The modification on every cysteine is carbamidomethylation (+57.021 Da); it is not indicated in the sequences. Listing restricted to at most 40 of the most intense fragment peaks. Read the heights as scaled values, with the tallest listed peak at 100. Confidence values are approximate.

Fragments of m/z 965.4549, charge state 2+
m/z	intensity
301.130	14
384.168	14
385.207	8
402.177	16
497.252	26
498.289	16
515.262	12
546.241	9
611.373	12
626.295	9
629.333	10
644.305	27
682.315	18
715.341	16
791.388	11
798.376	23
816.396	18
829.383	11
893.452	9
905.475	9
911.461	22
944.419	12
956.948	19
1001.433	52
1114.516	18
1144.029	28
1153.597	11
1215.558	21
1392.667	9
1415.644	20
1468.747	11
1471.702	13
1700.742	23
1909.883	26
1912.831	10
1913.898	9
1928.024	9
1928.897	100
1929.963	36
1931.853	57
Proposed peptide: NWTIEATIGDFGYNNSK 0.99
PTMs: none
Calculated mass: 1928.8905 Da
Mass error: +2.5 ppm
Bond coverage: 10 of 16
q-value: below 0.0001
Fragment ions:
b2: 301.130
b3-H2O: 384.168
b3: 402.177
b4-H2O: 497.252
b4: 515.262
b5-H2O: 626.295
b5: 644.305
y6: 682.315
b6: 715.341
b7-H2O: 798.376
b7: 816.396
y7: 829.383
b8-H2O: 911.461
y8: 944.419
parent-NH3++: 956.948
y9: 1001.433
y10: 1114.516
y11: 1215.558
y13: 1415.644

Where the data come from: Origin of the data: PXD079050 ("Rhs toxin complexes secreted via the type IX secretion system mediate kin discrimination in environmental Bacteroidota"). Species: Chryseobacterium nematophagum. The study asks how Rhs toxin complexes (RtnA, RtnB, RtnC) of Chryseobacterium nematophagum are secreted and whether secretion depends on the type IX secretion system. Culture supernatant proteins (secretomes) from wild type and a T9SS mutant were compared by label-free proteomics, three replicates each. Recorded for this sample: material: culture supernatant (secreted proteins); time: overnight culture; extract: TCA precipitation. The protein sample was treated with trypsin for digestion. The experiment used timsTOF HT as its mass spectrometer.